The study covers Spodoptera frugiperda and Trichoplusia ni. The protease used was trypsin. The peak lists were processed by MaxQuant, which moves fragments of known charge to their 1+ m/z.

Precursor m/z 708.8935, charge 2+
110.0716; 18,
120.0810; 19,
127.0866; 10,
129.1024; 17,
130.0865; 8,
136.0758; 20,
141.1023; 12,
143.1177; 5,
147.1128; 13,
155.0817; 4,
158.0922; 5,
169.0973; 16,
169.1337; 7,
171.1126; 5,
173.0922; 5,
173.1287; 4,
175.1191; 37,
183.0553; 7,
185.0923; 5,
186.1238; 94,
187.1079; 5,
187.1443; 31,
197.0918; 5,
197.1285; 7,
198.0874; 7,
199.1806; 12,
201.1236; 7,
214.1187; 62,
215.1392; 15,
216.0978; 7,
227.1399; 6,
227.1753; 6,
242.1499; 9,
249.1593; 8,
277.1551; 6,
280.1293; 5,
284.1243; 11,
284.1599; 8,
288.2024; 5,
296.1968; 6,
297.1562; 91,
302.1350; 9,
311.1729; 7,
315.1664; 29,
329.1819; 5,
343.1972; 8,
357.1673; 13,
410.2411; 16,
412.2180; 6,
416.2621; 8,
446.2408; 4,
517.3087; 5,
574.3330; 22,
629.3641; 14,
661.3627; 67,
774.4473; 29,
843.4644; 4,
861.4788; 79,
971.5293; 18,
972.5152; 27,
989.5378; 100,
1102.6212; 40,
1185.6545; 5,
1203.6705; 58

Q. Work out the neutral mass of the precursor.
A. 1415.772 Da, the result of (m/z minus 1.00728) times 2.

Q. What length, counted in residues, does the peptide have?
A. It has 14 residues.

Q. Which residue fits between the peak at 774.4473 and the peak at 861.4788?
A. The gap comes to 87.0315. The residue that fits is serine (S), residue mass 87.0320.

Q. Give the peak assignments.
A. [(175.1191, "y1 +R"), (288.2024, "y2 +L"), (416.2621, "y4 +GA"), (517.3087, "y5 +T"), (574.3330, "y6 +G"), (661.3627, "y7 +S"), (774.4473, "y8 +I"), (861.4788, "y9 +S"), (989.5378, "y10 +Q"), (1102.6212, "y11 +I"), (1203.6705, "y12 +T"), (214.1187, "b2 +NV"), (315.1664, "b3 +T"), (843.4644, "b8"), (158.0922, "y1-NH3"), (971.5293, "y10-H2O"), (972.5152, "y10-NH3"), (1185.6545, "y12-H2O"), (197.0918, "b2-NH3"), (297.1562, "b3-H2O"), (410.2411, "b4-H2O"), (186.1238, "a2"), (173.1287, "internal VT-CO"), (187.1443, "internal TI-CO"), (197.1285, "internal TI-H2O"), (198.0874, "internal QS-H2O"), (201.1236, "internal VT"), (215.1392, "internal TI"), (216.0978, "internal QS"), (242.1499, "internal IQ"), (311.1729, "internal IQS-H2O"), (329.1819, "internal IQS"), (343.1972, "internal TIQ")]

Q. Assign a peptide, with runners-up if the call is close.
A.
* NVTIQSISGTGALR, 99%

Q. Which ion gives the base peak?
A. The peak at m/z 989.5378 is assigned to y10, which represents the last 10 residues (QSISGTGALR), charge 1+.

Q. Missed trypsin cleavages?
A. The peptide contains none.

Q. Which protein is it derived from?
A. Aspartate aminotransferase (LOC118273610, A0A9R0EP19, Spodoptera frugiperda), residues 125 to 138.

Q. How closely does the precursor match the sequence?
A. Using the theoretical m/z of 708.8939, one obtains an error of -0.6 ppm.